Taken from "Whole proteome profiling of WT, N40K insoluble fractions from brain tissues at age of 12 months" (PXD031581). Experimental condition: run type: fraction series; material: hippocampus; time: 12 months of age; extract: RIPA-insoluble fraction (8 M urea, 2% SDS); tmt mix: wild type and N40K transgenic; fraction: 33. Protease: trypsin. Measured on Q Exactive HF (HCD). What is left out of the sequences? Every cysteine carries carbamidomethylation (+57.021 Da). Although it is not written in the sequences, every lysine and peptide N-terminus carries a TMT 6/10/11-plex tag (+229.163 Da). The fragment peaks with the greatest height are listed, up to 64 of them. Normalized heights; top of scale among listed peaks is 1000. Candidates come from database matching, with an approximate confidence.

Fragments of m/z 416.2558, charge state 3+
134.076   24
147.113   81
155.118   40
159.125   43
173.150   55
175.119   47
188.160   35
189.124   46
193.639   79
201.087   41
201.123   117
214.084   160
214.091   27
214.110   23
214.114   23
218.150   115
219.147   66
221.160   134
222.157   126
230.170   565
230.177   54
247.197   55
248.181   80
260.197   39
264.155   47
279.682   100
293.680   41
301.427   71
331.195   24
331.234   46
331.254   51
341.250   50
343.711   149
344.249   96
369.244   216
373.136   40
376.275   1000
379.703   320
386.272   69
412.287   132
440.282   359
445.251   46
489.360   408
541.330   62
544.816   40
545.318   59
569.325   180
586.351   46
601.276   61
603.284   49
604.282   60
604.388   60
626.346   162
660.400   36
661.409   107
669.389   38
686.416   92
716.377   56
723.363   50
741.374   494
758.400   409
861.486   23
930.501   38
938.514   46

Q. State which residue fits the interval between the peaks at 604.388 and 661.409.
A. Gap: 57.021 | Match: glycine (G) | Residue mass: 57.021

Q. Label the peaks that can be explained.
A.
193.639	b1²⁺
201.087	AE internal
230.170	whole tag
264.155	y5³⁺
293.680	b3²⁺
373.136	AEGD internal
376.275	y1
379.703	b5²⁺
386.272	b1
440.282	b2-NH3
489.360	y2
569.325	b3-NH3
586.351	b3
604.388	y3
626.346	b4-NH3
661.409	y4
741.374	b5-NH3
758.400	b5
861.486	y6

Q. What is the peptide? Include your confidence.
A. RAEGDIK
How sure: 0.95